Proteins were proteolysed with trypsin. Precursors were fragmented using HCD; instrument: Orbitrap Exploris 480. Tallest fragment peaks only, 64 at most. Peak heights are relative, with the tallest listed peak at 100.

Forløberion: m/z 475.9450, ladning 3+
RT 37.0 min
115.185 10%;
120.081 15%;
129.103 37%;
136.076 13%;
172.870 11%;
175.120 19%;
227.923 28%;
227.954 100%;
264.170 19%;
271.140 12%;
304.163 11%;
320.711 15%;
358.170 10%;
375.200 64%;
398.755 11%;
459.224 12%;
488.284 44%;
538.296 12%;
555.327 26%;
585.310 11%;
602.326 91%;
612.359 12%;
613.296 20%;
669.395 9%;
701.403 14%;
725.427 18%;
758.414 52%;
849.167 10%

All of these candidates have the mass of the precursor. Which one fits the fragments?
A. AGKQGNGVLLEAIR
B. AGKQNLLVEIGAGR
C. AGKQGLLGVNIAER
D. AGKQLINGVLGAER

(C)
b and y ions matched: 3 for A, 4 for B, 9 for C and 5 for D.

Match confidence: 99%
Labelled peaks: 602.326 y5 | 375.200 y3 | 758.414 y7 | 488.284 y4 | 555.327 b6 | 175.120 y1 | 725.427 b8 | 701.403 y6 | 271.140 internal GVN | 538.296 b6-NH3 | 304.163 y2 | 585.310 y5-NH3 | 358.170 y3-NH3